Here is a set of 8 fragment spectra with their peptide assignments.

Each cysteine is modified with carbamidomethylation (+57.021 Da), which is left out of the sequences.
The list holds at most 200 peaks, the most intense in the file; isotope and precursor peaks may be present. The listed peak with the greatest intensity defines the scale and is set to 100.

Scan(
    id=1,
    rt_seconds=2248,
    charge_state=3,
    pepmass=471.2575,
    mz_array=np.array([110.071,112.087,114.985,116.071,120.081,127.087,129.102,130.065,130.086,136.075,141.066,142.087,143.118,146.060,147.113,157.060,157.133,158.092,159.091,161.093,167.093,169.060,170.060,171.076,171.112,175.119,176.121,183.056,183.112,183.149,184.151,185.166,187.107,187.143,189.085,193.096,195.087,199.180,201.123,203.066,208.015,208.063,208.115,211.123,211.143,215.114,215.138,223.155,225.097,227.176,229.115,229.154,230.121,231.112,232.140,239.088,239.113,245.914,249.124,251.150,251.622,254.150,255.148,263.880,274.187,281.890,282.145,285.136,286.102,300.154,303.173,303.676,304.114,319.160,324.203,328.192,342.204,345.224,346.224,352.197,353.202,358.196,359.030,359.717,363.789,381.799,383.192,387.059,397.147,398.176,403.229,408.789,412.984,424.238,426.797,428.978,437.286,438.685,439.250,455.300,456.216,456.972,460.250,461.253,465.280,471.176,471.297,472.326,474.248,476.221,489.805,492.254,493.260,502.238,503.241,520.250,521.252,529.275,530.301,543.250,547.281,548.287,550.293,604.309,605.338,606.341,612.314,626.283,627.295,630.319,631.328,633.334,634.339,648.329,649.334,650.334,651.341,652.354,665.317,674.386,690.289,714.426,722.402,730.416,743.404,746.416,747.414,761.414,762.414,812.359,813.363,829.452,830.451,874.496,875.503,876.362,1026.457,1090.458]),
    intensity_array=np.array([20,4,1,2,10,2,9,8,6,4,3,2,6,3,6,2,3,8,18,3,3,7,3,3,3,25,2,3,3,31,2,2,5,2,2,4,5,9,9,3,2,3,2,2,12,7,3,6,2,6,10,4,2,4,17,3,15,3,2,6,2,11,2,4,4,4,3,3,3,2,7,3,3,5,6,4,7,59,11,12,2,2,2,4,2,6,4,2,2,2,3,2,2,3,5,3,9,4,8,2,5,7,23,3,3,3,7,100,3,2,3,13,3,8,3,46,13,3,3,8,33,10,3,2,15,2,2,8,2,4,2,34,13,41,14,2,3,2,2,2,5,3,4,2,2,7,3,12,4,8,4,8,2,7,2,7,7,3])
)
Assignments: {"175.119": "y1 +R", "232.140": "y2 +G", "345.224": "y3 +L", "460.250": "y4 +D", "547.281": "y5 +S", "648.329": "y6 +T", "761.414": "y7 +I", "874.496": "y8 +I", "300.154": "b3 +EGI", "651.341": "b6 +THI", "158.092": "y1-NH3", "215.114": "y2-NH3", "529.275": "y5-H2O", "630.319": "y6-H2O", "743.404": "y7-H2O", "169.060": "b2-H2O", "282.145": "b3-H2O", "383.192": "b4-H2O", "520.250": "b5-H2O", "633.334": "b6-H2O", "746.416": "b7-H2O", "424.238": "b8-H2O^2+", "143.118": "internal-GI-CO", "161.093": "internal-TS-CO", "171.076": "internal-TS-H2O", "171.112": "internal-GI", "187.143": "internal-IT-CO", "189.085": "internal-TS", "199.180": "internal-II-CO", "203.066": "internal-SD", "215.138": "internal-IT", "223.155": "internal-HI-CO", "227.176": "internal-II", "239.113": "internal-TH", "251.150": "internal-HI", "286.102": "internal-TSD-H2O", "304.114": "internal-TSD", "352.197": "internal-ITH", "465.280": "internal-ITHI", "110.071": "imm(H)", "112.087": "imm(R-NH3)", "176.121": "y1 isotope", "346.224": "y3 isotope", "353.202": "internal-ITH isotope", "461.253": "y4 isotope", "521.252": "b5-H2O isotope", "548.287": "y5 isotope", "631.328": "y6-H2O isotope", "634.339": "b6-H2O isotope", "649.334": "y6 isotope", "650.334": "y6 2nd isotope", "747.414": "b7-H2O isotope", "762.414": "y7 isotope", "875.503": "y8 isotope"}
Peptide candidates: {"EGITHIITSDLGR": "99%"}

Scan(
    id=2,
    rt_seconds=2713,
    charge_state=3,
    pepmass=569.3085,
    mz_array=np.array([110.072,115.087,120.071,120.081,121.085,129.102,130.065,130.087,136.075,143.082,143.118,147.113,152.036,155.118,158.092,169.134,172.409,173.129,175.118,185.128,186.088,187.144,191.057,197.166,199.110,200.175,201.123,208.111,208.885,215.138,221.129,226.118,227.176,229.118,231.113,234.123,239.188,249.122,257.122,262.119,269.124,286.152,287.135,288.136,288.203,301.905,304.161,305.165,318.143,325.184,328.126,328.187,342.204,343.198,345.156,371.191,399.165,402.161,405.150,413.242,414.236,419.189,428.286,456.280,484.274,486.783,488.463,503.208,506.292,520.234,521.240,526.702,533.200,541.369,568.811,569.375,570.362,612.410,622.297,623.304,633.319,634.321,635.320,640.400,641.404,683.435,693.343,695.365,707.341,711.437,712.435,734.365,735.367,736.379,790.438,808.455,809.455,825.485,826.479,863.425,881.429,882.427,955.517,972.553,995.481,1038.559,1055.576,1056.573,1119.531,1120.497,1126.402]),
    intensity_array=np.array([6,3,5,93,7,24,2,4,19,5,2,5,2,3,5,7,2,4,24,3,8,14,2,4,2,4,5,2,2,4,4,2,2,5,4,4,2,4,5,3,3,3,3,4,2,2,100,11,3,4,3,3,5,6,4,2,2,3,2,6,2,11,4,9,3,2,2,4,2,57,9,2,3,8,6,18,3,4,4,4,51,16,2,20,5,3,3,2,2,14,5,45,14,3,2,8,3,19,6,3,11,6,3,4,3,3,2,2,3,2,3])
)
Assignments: {"175.118": "y1 +R", "304.161": "y2 +E", "419.189": "y3 +D", "520.234": "y4 +T", "633.319": "y5 +I", "734.365": "y6 +T", "881.429": "y7 +F", "995.481": "y8 +N", "343.198": "b3 +KVD", "456.280": "b4 +L", "640.400": "b6 +IA", "711.437": "b7 +A", "825.485": "b8 +N", "413.242": "b8^2+", "972.553": "b9 +F", "486.783": "b9^2+", "158.092": "y1-NH3", "286.152": "y2-H2O", "287.135": "y2-NH3", "402.161": "y3-NH3", "503.208": "y4-NH3", "863.425": "y7-H2O", "1119.531": "y10-H2O", "325.184": "b3-H2O", "808.455": "b8-NH3", "955.517": "b9-NH3", "1055.576": "b10-H2O", "1056.573": "b10-NH3", "200.175": "a2", "428.286": "a4", "612.410": "a6", "115.087": "internal-AA-CO", "143.082": "internal-AA", "185.128": "internal-IA", "186.088": "internal-AN", "187.144": "internal-TI-CO", "201.123": "internal-DL-CO", "215.138": "internal-TI", "221.129": "internal-FT-CO", "227.176": "internal-LI", "229.118": "internal-DL", "231.113": "internal-FT-H2O", "234.123": "internal-NF-CO", "249.122": "internal-FT", "257.122": "internal-AAN", "262.119": "internal-NF", "328.187": "internal-VDL", "342.204": "internal-DLI", "120.081": "imm(F)", "121.085": "imm(F) isotope", "305.165": "y2 isotope", "521.240": "y4 isotope", "634.321": "y5 isotope", "635.320": "y5 2nd isotope", "641.404": "b6 isotope", "712.435": "b7 isotope", "735.367": "y6 isotope", "809.455": "b8-NH3 isotope", "882.427": "y7 isotope"}
Peptide candidates: {"KVDLIAANFTITDER": "99%"}

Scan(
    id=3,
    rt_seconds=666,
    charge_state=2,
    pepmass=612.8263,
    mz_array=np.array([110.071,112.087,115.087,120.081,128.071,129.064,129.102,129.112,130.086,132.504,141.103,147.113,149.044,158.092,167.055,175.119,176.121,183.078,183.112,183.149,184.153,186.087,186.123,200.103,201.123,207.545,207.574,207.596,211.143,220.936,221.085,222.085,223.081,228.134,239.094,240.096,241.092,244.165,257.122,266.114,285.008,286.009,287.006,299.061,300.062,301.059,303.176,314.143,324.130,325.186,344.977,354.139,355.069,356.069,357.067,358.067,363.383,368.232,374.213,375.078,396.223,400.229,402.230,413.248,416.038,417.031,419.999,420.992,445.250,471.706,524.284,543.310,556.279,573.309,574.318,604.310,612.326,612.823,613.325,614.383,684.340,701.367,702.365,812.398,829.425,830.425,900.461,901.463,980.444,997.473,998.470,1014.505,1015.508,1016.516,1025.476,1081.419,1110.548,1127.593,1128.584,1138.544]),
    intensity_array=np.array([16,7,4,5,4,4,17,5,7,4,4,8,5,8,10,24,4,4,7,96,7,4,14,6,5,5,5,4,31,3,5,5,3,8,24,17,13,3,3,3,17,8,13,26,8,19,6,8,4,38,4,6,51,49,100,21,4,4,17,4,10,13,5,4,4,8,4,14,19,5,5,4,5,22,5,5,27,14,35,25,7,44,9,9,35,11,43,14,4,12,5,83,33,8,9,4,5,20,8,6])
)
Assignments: {"175.119": "y1 +R", "303.176": "y2 +Q", "374.213": "y3 +A", "445.250": "y4 +A", "573.309": "y5 +Q", "701.367": "y6 +Q", "829.425": "y7 +Q", "900.461": "y8 +A", "1014.505": "y9 +N", "1127.593": "y10 +L", "211.143": "b2 +PL", "325.186": "b3 +N", "396.223": "b4 +A", "524.284": "b5 +Q", "158.092": "y1-NH3", "556.279": "y5-NH3", "684.340": "y6-NH3", "812.398": "y7-NH3", "997.473": "y9-NH3", "183.149": "a2", "604.310": "p-NH3^2+", "612.823": "p^2+", "186.087": "internal-NA", "200.103": "internal-AQ", "228.134": "internal-LN", "257.122": "internal-QQ", "314.143": "internal-NAQ", "112.087": "imm(R-NH3)", "129.112": "imm(R)", "176.121": "y1 isotope", "184.153": "a2 isotope", "702.365": "y6 isotope", "830.425": "y7 isotope", "901.463": "y8 isotope", "998.470": "y9-NH3 isotope", "1015.508": "y9 isotope", "1016.516": "y9 2nd isotope"}
Peptide candidates: {"PLNAQQQAAQR": "99%"}

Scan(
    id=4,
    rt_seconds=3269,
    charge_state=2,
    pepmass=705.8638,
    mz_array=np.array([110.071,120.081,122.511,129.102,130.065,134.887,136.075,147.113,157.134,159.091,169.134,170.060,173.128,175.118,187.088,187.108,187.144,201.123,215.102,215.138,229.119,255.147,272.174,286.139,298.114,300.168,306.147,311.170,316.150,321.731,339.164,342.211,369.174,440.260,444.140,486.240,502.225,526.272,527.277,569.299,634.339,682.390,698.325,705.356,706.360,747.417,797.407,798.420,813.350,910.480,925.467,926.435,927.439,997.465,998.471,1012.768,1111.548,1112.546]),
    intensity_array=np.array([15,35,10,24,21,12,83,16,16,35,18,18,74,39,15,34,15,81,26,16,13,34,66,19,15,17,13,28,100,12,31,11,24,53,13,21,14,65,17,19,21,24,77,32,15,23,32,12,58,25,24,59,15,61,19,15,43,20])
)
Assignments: {"175.118": "y1 +R", "272.174": "y2 +P", "440.260": "y4 +PA", "569.299": "y5 +E", "682.390": "y6 +I", "797.407": "y7 +D", "925.467": "y8 +Q", "1111.548": "y9 +W", "300.168": "b2 +WL", "486.240": "b3 +W", "255.147": "y2-NH3", "159.091": "imm(W)", "1112.546": "y9 isotope"}
Peptide candidates: {"WLWQDIEPAPR": "99%"}

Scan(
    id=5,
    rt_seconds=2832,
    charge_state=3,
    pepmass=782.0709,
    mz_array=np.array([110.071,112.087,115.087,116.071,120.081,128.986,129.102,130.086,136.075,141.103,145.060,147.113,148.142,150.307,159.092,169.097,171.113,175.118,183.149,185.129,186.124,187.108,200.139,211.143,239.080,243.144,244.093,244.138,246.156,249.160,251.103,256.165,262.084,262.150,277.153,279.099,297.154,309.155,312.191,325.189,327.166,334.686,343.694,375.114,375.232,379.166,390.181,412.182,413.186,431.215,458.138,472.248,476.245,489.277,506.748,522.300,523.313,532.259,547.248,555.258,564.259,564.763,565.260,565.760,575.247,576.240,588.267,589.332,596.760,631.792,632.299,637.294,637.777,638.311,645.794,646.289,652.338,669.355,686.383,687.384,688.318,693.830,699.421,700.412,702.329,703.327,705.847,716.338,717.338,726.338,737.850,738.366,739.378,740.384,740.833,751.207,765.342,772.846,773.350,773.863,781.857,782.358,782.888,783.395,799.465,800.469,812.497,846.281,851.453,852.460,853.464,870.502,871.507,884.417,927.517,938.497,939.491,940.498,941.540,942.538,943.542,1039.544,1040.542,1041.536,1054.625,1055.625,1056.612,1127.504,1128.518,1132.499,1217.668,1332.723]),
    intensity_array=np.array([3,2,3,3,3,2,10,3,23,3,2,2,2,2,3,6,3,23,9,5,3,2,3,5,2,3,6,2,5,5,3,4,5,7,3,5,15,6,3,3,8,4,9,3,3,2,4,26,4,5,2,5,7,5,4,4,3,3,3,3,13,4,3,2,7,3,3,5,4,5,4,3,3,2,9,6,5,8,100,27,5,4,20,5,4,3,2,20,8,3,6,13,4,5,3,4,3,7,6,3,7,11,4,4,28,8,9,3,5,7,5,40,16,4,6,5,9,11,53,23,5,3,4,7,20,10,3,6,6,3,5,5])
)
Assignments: {"175.118": "y1 +R", "476.245": "y4 +TAE", "589.332": "y5 +L", "686.383": "y6 +P", "343.694": "y6^2+", "799.465": "y7 +L", "870.502": "y8 +A", "941.540": "y9 +A", "1054.625": "y10 +L", "1332.723": "y12 +DY", "262.084": "b2 +M(ox)N", "390.181": "b3 +K", "716.338": "b6 +PTQ", "884.417": "b8 +PA", "506.748": "b9^2+ +Q", "1127.504": "b10 +D", "564.259": "b10^2+", "645.794": "b11^2+ +Y", "702.329": "b12^2+ +L", "737.850": "b13^2+ +A", "669.355": "y6-NH3", "334.686": "y6-H2O^2+", "652.338": "b6-CH4SO", "555.258": "b10-H2O^2+", "693.830": "b12-NH3^2+", "141.103": "internal-PA-CO", "169.097": "internal-PA", "183.149": "internal-LP-CO", "185.129": "internal-LA", "211.143": "internal-LP", "243.144": "internal-NK", "244.093": "internal-QD", "249.160": "internal-YL-CO", "251.103": "internal-DY-CO", "256.165": "internal-LAA", "277.153": "internal-YL", "279.099": "internal-DY", "297.154": "internal-QPA", "309.155": "internal-PTQ-H2O", "312.191": "internal-PLT", "327.166": "internal-PTQ", "412.182": "internal-PAQD", "575.247": "internal-PAQDY", "112.087": "imm(R-NH3)", "136.075": "imm(Y)", "413.186": "internal-PAQD isotope", "564.763": "b10^2+ isotope", "565.260": "b10^2+ 2nd isotope", "565.760": "b10^2+ 3rd isotope", "646.289": "b11^2+ isotope", "687.384": "y6 isotope", "717.338": "b6 isotope", "800.469": "y7 isotope", "871.507": "y8 isotope", "942.538": "y9 isotope", "943.542": "y9 2nd isotope", "1055.625": "y10 isotope"}
Peptide candidates: {"M(ox)NKPTQPAQDYLAALPLTAER": "99%"}

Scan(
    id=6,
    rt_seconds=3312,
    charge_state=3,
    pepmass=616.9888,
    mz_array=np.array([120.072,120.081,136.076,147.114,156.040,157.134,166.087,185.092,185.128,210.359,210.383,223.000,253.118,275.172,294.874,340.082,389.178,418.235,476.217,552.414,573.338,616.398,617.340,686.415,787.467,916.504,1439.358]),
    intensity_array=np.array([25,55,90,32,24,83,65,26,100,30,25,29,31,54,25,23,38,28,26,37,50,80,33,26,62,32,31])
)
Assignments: {"147.114": "y1 +K", "275.172": "y3 +GA", "573.338": "y6 +NAL", "686.415": "y7 +L", "787.467": "y8 +T", "916.504": "y9 +E", "185.128": "b2 +AL", "157.134": "a2", "185.092": "internal-SP", "476.217": "internal-SPYQ", "136.076": "imm(Y)"}
Peptide candidates: {"ALSPYQCLETLNALGAK": "90%"}

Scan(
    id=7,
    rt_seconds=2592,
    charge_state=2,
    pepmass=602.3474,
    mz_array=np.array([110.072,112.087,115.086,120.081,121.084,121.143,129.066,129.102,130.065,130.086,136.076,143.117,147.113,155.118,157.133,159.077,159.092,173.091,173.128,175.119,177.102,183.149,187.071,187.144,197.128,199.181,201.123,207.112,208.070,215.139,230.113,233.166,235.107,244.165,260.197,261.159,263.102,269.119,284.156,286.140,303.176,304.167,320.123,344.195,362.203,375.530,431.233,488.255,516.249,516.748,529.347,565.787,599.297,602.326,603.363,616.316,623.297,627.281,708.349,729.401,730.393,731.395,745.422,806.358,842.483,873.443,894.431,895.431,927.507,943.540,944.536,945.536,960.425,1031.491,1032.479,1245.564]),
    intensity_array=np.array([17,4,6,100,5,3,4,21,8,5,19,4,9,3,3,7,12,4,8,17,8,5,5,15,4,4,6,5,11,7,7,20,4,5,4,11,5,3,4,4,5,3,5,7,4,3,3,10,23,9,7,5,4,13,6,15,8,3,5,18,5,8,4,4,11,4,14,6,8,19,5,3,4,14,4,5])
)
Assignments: {"175.119": "y1 +R", "431.233": "y4 +NAA", "488.255": "y5 +G", "616.316": "y6 +Q", "729.401": "y7 +L", "842.483": "y8 +L", "943.540": "y9 +T", "261.159": "b2 +FL", "362.203": "b3 +T", "599.297": "y6-NH3", "344.195": "b3-H2O", "233.166": "a2", "112.087": "imm(R-NH3)", "120.081": "imm(F)", "121.084": "imm(F) isotope", "944.536": "y9 isotope", "945.536": "y9 2nd isotope"}
Peptide candidates: {"FLTLLQGNAAR": "99%"}

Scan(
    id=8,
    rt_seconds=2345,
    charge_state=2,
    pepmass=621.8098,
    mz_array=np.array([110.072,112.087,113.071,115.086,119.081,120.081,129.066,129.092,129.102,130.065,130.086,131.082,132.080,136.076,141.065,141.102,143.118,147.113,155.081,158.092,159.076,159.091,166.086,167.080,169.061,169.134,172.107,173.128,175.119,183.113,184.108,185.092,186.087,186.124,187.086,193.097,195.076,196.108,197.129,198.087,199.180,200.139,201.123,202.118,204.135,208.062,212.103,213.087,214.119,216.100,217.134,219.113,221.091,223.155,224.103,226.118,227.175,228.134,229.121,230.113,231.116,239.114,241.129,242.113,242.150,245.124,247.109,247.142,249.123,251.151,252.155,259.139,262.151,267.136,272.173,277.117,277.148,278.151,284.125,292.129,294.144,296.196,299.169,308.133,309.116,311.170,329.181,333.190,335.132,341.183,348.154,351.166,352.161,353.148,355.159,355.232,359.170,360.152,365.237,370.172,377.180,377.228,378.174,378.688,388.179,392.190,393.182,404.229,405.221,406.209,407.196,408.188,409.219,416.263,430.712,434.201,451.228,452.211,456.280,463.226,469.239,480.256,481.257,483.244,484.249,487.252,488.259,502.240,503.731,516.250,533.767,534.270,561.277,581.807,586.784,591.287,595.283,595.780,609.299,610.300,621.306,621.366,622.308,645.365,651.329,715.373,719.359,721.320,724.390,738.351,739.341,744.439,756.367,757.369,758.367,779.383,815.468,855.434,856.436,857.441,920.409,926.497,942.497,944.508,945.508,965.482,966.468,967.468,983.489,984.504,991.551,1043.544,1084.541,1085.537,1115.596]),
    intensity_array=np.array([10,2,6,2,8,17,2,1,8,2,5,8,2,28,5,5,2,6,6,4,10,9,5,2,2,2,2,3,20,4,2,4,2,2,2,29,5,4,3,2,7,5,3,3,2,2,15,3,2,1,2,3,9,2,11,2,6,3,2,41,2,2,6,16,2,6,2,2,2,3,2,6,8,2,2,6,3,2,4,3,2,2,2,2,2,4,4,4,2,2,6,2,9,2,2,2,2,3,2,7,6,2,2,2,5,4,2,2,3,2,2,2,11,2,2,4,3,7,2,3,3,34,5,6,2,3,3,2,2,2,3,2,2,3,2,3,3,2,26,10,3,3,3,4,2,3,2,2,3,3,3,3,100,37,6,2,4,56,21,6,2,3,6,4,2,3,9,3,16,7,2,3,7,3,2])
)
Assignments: {"175.119": "y1 +R", "262.151": "y2 +S", "409.219": "y3 +F", "480.256": "y4 +A", "609.299": "y5 +E", "756.367": "y6 +F", "378.688": "y6^2+", "855.434": "y7 +V", "983.489": "y8 +Q", "1084.541": "y9 +T", "159.076": "b2 +GT", "388.179": "b4 +TQ", "487.252": "b5 +V", "158.092": "y1-NH3", "245.124": "y2-NH3", "392.190": "y3-NH3", "463.226": "y4-NH3", "591.287": "y5-H2O", "738.351": "y6-H2O", "739.341": "y6-NH3", "965.482": "y8-H2O", "966.468": "y8-NH3", "483.244": "y8-H2O^2+", "533.767": "y9-H2O^2+", "141.065": "b2-H2O", "242.113": "b3-H2O", "370.172": "b4-H2O", "469.239": "b5-H2O", "131.082": "a2", "200.139": "internal-QV-CO", "202.118": "internal-TQ-CO", "212.103": "internal-TQ-H2O", "219.113": "internal-AF", "228.134": "internal-QV", "230.113": "internal-TQ", "247.142": "internal-VF", "249.123": "internal-FE-CO", "277.117": "internal-FE", "311.170": "internal-TQV-H2O", "329.181": "internal-TQV", "348.154": "internal-FEA", "112.087": "imm(R-NH3)", "120.081": "imm(F)", "231.116": "internal-TQ isotope", "481.257": "y4 isotope", "534.270": "y9-H2O^2+ isotope", "610.300": "y5 isotope", "757.369": "y6 isotope", "758.367": "y6 2nd isotope", "856.436": "y7 isotope", "857.441": "y7 2nd isotope", "967.468": "y8-NH3 isotope", "1085.537": "y9 isotope"}
Peptide candidates: {"GTTQVFEAFSR": "99%"}

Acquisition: The peptides result from digestion with trypsin. Mass spectrometer: Q Exactive. Fragmentation method: HCD.